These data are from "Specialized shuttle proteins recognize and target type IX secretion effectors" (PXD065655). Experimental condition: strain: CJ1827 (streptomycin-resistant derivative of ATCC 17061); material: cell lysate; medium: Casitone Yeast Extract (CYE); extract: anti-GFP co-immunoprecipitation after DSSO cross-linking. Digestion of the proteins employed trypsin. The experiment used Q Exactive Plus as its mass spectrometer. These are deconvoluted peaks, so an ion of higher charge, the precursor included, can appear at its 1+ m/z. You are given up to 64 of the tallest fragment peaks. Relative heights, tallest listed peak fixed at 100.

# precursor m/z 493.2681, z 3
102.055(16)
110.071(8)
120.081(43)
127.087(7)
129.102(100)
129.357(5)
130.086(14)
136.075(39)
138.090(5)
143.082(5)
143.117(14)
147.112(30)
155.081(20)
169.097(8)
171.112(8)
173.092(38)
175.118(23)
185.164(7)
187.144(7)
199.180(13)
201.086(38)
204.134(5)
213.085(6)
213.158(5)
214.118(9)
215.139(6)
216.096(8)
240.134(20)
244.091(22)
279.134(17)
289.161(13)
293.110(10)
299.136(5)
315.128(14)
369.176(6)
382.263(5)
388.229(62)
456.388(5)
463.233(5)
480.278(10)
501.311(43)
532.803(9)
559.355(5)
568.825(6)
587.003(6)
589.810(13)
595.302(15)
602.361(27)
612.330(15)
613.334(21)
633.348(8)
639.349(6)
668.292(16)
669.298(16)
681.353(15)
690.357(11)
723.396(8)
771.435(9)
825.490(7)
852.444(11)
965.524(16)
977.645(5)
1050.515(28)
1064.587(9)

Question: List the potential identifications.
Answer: VNEAVLEKN[+0.9840]GYLK - confident, 99%

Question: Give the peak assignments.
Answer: {"102.055": "E immonium", "129.102": "y1-H2O", "130.086": "y1-NH3", "136.075": "Y immonium", "147.112": "y1", "214.118": "b2", "480.278": "y4", "532.803": "y9(2+)", "595.302": "y5", "681.353": "y12-NH3(2+)", "723.396": "y6", "852.444": "y7", "965.524": "y8", "1064.587": "y9"}

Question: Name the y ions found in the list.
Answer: y1, y4, y5, y6, y7, y8 and y9.